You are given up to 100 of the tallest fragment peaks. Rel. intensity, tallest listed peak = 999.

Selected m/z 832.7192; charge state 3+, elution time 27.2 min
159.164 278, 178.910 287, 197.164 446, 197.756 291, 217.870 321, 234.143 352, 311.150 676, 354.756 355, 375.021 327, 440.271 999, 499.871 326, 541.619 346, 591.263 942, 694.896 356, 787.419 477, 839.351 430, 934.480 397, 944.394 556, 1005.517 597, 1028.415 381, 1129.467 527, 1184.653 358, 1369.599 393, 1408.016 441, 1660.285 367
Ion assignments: 440.271: y3 +RHK | 591.263: y4 +C[+47.9847] | 944.394: y7 +SEH | 1129.467: y9 +AN | 787.419: b7 | 934.480: b8 +F | 1005.517: b9 +A | 839.351: y6-H2O
Sequences that fit:
  KLTDSEIFAFSQANSEHC[+47.9847]RHK - weak
Observed mass: 2495.136 Da

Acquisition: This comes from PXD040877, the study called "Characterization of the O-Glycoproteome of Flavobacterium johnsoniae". This one is from Flavobacterium johnsoniae UW101. Conditions of this sample: strain: UW101; material: soluble fraction; extract: SDS-PAGE gel bands, trypsin digest. The protein sample was treated with trypsin for digestion. Mass spectrometer used: Orbitrap Fusion Lumos.